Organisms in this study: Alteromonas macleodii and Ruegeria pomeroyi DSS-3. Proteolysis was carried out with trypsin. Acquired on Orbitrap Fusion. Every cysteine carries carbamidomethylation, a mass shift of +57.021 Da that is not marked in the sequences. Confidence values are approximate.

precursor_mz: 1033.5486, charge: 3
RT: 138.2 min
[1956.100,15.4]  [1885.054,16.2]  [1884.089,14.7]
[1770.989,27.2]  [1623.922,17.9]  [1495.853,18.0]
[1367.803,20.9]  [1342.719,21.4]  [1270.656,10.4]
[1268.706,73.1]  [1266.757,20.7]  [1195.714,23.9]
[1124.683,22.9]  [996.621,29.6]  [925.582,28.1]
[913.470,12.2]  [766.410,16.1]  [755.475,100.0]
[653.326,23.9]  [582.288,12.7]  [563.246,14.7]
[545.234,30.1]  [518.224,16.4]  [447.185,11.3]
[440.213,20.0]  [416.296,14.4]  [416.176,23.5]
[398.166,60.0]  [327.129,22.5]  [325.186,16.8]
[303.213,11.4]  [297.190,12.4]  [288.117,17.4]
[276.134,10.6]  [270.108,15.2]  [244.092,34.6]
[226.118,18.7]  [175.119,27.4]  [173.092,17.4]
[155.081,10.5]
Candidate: TADGAFPGAVDAAALFQQTAAQAGIPLEIKR, 0.99
Monoisotopic mass: 3097.6196 Da
Precursor error: +1.4 ppm
Cleavages seen: 18 of 30
Source protein: Peptide/nickel/opine uptake family ABC transporter, periplasmic substrate-binding protein (SPO2995, Q5LP55)
Residues: 405-435
Observed mass: 3097.624 Da
Order not shown by the fragments: T1-A2, G4-A5, P7-A14, G24-I25, P26-E28
Marked peaks:
mz,ion
155.081,b2-H2O
173.092,b2
175.119,y1
226.118,internal-PGA
244.092,internal-ADG
270.108,b3-H2O
276.134,internal-FQ
288.117,b3
303.213,y2
325.186,internal-PGAV
327.129,b4-H2O
398.166,b5-H2O
416.176,b5
416.296,y3
440.213,internal-PGAVD
545.234,b6-H2O
563.246,b6
755.475,y6
925.582,y8
996.621,y9
1124.683,y10
1195.714,y11
1266.757,y12
1268.706,y25²⁺
1367.803,y13
1495.853,y14
1623.922,y15
1770.989,y16
1884.089,y17